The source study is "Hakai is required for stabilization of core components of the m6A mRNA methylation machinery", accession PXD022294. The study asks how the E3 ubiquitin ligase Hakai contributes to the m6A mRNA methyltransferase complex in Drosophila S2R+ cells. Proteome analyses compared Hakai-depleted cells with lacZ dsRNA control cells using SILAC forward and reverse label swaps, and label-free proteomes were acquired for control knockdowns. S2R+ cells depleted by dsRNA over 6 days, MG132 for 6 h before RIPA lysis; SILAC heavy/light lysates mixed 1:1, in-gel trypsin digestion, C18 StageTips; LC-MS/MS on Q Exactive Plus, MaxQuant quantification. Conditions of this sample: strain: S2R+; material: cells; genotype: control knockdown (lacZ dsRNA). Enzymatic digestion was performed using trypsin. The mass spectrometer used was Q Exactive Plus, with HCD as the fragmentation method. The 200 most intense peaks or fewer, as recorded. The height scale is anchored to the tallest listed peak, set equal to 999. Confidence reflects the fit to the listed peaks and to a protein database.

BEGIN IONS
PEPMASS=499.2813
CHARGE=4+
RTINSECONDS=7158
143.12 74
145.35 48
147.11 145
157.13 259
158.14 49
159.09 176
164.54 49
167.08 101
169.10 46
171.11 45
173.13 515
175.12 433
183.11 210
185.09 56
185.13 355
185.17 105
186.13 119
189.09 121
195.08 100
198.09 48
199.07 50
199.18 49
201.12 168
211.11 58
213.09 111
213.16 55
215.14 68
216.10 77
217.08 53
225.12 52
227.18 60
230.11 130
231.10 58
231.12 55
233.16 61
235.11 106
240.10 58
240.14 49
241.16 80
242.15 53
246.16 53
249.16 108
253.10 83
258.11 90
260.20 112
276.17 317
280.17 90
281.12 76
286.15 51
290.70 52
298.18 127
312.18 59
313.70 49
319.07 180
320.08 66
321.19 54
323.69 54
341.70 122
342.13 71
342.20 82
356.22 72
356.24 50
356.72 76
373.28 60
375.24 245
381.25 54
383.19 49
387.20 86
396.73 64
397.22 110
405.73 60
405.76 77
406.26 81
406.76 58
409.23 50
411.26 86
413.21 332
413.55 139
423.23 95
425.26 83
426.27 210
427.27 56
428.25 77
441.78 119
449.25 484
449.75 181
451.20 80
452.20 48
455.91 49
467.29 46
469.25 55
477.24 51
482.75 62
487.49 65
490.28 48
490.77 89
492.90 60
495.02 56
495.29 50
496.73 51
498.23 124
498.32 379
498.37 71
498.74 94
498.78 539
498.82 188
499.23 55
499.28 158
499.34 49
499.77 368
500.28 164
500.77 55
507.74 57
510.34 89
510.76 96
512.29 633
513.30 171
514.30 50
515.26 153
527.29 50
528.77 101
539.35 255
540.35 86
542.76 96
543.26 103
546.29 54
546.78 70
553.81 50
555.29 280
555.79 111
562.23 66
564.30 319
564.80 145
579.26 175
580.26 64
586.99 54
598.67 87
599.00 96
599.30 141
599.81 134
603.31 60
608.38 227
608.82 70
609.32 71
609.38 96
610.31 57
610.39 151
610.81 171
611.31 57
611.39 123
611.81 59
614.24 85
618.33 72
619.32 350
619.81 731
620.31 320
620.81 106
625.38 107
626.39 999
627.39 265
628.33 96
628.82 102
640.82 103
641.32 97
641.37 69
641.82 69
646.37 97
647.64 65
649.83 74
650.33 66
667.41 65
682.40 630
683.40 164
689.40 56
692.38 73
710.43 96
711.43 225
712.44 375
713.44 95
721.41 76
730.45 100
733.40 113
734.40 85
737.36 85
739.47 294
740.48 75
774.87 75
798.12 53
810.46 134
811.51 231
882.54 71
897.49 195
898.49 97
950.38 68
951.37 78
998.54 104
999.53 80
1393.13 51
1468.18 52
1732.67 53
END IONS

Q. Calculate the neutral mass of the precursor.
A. The value is 1993.096 Da, the product of (m/z − 1.00728) and 4.

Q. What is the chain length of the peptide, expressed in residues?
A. A total of 18 residues.

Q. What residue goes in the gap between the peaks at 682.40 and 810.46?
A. Difference 128.06, in line with glutamine (Q) (residue mass 128.06).

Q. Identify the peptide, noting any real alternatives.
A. SLKPSLLQETSQGLHVTR [very strong, 99%]

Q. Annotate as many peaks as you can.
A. internal GL-CO (143.12) | internal PS-H2O (167.08) | internal GL (171.11) | a2 (173.13) | y1 (175.12) | b2-H2O (183.11) | internal PS (185.09) | internal TS (189.09) | internal SQ-H2O (198.09) | internal LL-CO (199.18) | b2 (201.12) | internal ET-H2O (213.09) | internal SQ (216.10) | internal LL (227.18) | internal QE-CO (230.11) | internal ET (231.10) | internal QE-H2O (240.10) | internal LQ (242.15) | internal QE (258.11) | y2 (276.17) | internal PSL-H2O (280.17) | internal PSL (298.18) | b6²⁺ (313.70) | y6²⁺ (341.70) | y6²⁺ 13C (342.20) | y3 (375.24) | y7-H2O²⁺ (396.73) | y7-NH3²⁺ (397.22) | y7²⁺ (405.73) | internal PSLL (411.26) | b8-H2O²⁺ (425.26) | b4 (426.27) | b4 13C (427.27) | y8²⁺ (449.25) | y8²⁺ 13C (449.75) | b9-NH3²⁺ (490.28) | y9-H2O²⁺ (490.77) | p-NH3⁴⁺ (495.02) | b5-H2O (495.29) | y4 (512.29) | y4 13C (513.30) | y4 13C2 (514.30) | y10-H2O²⁺ (555.29) | y10-H2O²⁺ 13C (555.79) | y10²⁺ (564.30) | y10²⁺ 13C (564.80) | y16³⁺ (598.67) | y16³⁺ 13C (599.00) | b6-H2O (608.38) | b6-H2O 13C (609.38) | y11-H2O²⁺ (619.32) | y11-NH3²⁺ (619.81) | y11-NH3²⁺ 13C (620.31) | y11-NH3²⁺ 13C2 (620.81) | y5 (625.38) | b6 (626.39) | b6 13C (627.39) | y11²⁺ (628.33) | y11²⁺ 13C (628.82) | y6 (682.40) | y6 13C (683.40) | b14-NH3²⁺ (733.40) | b7 (739.47) | b7 13C (740.48) | y7 (810.46) | y8 (897.49) | y8 13C (898.49) | y9 (998.54) | y9 13C (999.53)

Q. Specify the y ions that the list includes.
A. y1, y2, y3, y4, y5, y6, y7, y8, y9, y10, y11 and y16.

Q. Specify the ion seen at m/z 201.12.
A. The signal at m/z 201.12 corresponds to b2, namely the first 2 residues (SL), charge 1+.

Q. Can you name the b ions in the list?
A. b2, b4, b6 and b7.